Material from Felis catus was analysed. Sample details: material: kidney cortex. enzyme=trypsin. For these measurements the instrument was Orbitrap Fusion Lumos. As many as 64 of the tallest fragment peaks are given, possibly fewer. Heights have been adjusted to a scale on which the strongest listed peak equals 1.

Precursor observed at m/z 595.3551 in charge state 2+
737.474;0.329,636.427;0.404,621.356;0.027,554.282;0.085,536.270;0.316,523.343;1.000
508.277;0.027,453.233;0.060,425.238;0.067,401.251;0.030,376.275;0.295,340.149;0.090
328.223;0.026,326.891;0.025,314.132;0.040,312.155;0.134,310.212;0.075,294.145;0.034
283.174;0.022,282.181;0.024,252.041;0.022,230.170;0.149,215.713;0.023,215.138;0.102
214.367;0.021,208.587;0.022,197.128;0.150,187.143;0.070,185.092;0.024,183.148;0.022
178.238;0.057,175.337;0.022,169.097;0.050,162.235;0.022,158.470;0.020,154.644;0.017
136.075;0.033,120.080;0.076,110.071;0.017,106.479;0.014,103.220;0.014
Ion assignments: {"376.275": "y1", "185.092": "b2", "230.170": "tag ion"}
Hits: {"[Acetyl]-AAGRRLM[Oxidation]K[TMT6plex]": 0.90}
Formula: C47[13C]4H93N16[15N]O13S; Cleavages seen: 2 of 7; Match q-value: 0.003; Taxon: Felis catus; Order taken from the database: A1-A2, G3-M7